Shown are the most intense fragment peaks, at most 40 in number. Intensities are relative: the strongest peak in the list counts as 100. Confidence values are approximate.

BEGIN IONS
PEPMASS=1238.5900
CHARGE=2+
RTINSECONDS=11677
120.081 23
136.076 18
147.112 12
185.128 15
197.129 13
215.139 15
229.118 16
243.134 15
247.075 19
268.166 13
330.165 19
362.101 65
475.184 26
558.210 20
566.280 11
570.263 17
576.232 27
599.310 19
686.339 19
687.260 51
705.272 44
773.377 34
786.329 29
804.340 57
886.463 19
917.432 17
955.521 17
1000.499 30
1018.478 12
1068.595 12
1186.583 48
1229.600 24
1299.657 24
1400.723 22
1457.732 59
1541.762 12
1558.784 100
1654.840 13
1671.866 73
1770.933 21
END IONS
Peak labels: 147.11: y1 +K | 599.31: y5 | 686.34: y6 +S | 773.38: y7 +S | 886.46: y8 +L | 1000.50: y9 +N | 1186.58: y10 +W | 1299.66: y11 +L | 1400.72: y12 +T | 1457.73: y13 +G | 1558.78: y14 +T | 1671.87: y15 +I | 1770.93: y16 +V | 247.08: b2 +DM | 362.10: b3 +D | 475.18: b4 +L | 576.23: b5 +T | 705.27: b6 +E | 804.34: b7 +V | 917.43: b8 +I | 1018.48: b9 +T | 1541.76: y14-NH3 | 1654.84: y15-NH3 | 687.26: b6-H2O | 786.33: b7-H2O | 1229.60: parent-NH3++ | 197.13: internal-LT-H2O | 215.14: internal-LT | 229.12: internal-DL | 330.17: internal-DLT
Possible peptides: {"DMDLTEVITGTLWNLSSHDSIK at M+1": "highly likely"}
Elemental formula: C107H171N27O38S
Monoisotopic mass: 2474.1999 Da
Intensity explained: 85%
Source protein: Catenin delta-1 (CTNND1, O60716)
Observed mass: 2475.165 Da (M+1 peak)
Residues whose order the peaks leave open: D1-M2, H18-I21

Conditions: Derived from Homo sapiens. Enzymatic digestion was performed using trypsin. Which fragmentation method? HCD.